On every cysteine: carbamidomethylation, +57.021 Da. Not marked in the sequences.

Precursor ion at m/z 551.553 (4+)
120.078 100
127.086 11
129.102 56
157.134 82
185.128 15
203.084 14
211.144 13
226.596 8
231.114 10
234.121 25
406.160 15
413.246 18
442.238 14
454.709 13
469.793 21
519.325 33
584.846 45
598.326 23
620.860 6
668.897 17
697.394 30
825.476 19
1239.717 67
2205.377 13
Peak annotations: y4 442.238 | y6 598.326 | y7 697.394 | y8^2+ 413.246 | y9^2+ 469.793 | y10^2+ 519.325 | y11^2+ 584.846 | y12 1239.717 | b2 185.128 | y1-18 129.102 | a2 157.134 | internal AM 203.084 | internal MV 231.114 | internal FEE 406.160 | imm(F) 120.078
Proposed peptide: AINFEEFLAMVIKVGVASHK
Probability correct: 0.90
Molecular formula: C102H163N25O27S; Monoisotopic mass: 2202.1871 Da; Cleavages seen: 9 of 19; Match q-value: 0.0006; Source protein: Protein S100-A8 (S100a8, P27005); Residues: 65-84; Species: Mus musculus

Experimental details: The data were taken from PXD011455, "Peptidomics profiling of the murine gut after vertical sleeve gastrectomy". The sample originates from Mus musculus. The sample: extract: 80% acetonitrile supernatant, HLB solid phase extraction, reduced and alkylated peptides. These are peptides measured without any protease digest. Which instrument? Q Exactive.